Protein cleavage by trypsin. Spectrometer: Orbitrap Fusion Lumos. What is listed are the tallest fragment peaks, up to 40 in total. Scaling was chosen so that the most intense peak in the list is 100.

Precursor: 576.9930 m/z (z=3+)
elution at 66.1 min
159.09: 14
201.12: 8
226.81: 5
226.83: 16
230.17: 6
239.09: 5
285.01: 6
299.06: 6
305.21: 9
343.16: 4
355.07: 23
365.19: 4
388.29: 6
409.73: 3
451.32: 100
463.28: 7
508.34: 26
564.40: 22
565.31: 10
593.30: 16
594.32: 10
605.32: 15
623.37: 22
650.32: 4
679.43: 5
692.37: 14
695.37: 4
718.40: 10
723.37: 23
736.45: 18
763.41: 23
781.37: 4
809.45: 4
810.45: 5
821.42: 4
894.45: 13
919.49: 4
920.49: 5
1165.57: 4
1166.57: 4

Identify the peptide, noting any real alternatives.
LDNLHVAMVGDLK(+304.21)
Est. probability: 99%
Other possibilities: none in contention

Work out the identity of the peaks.
| m/z | ion |
|---|---|
| 201.12 | a(2)+ |
| 305.21 | cleaved tag |
| 343.16 | b(3)+ |
| 365.19 | internal NLH |
| 451.32 | y(1)+ |
| 564.40 | y(2)+ |
| 565.31 | a(5)+ |
| 593.30 | b(5)+ |
| 679.43 | y(3)+ |
| 692.37 | b(6)+ |
| 736.45 | y(4)+ |
| 763.41 | b(7)+ |
| 894.45 | b(8)+ |
| 1165.57 | b(11)+ |
| 1166.57 | b(11)+ iso1 |

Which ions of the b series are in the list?
b3, b5, b6, b7, b8 and b11.

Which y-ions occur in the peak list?
y1, y2, y3 and y4.

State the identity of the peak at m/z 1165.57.
The peak at m/z 1165.57 is assigned to b(11)+, which represents the first 11 residues (LDNLHVAMVGD), charge 1+.

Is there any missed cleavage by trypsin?
Zero missed sites.